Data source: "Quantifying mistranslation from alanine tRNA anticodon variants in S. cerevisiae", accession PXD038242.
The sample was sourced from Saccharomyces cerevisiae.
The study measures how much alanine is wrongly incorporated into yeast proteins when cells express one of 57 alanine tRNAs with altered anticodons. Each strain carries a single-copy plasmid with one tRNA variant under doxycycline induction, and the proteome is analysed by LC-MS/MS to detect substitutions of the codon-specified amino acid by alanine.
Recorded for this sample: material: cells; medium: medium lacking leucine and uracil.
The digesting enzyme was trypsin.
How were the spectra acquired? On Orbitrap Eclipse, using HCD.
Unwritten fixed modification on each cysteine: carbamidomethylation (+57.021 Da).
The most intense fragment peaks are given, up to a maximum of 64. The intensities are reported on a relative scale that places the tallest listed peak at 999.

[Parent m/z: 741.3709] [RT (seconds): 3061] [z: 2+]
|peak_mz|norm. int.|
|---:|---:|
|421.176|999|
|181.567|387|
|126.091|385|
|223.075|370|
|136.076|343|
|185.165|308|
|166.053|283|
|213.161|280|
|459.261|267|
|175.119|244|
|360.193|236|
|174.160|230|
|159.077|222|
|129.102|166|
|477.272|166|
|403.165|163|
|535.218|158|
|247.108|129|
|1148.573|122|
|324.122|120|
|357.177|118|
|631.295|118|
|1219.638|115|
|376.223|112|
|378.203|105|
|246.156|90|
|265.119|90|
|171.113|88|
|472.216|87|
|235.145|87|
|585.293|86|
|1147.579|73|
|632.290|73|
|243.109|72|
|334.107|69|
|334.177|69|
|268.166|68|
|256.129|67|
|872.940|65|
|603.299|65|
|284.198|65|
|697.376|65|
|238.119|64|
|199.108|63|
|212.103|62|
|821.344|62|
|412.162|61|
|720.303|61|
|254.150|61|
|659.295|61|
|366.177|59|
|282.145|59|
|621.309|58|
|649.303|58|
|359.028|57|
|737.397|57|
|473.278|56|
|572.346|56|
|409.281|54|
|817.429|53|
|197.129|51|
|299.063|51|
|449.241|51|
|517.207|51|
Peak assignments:
m/z 166.053: y1 +M(+15.99)
m/z 223.075: y2 +G
m/z 324.122: y3 +T
m/z 421.176: y4 +P
m/z 535.218: y5 +N
m/z 720.303: y7 +GQ
m/z 821.344: y8 +T
m/z 213.161: b2 +VL
m/z 376.223: b3 +Y
m/z 477.272: b4 +T
m/z 159.077: y2-CH4SO
m/z 357.177: y4-CH4SO
m/z 403.165: y4-H2O
m/z 517.207: y5-H2O
m/z 459.261: b4-H2O
m/z 572.346: b5-H2O
m/z 185.165: a2
m/z 171.113: PT-CO internal
m/z 199.108: PT internal
m/z 212.103: NP internal
m/z 238.119: PTG-H2O internal
m/z 243.109: QN internal
m/z 247.108: YT-H2O internal
m/z 256.129: PTG internal
m/z 265.119: YT internal
m/z 360.193: LYT-H2O internal
m/z 378.203: LYT internal
m/z 449.241: YTIA internal
m/z 136.076: imm. Y
Best hit: VLYTIATGQNPTGM(+15.99)
How sure: very high, 99%
Also possible: -
Formula: C64H104N16O22S
Calculated mass: 1480.7232 Da
Precursor error: +2.7 ppm
Share of listed intensity explained: 59%
Backbone bonds with an ion: 10 of 13
From protein: Aromatic amino acid aminotransferase 2 (ARO9, P38840)
Position in protein: 223-236
Species: Saccharomyces cerevisiae
Measured neutral mass: 1480.727 Da
Termini: one end was not made by the enzyme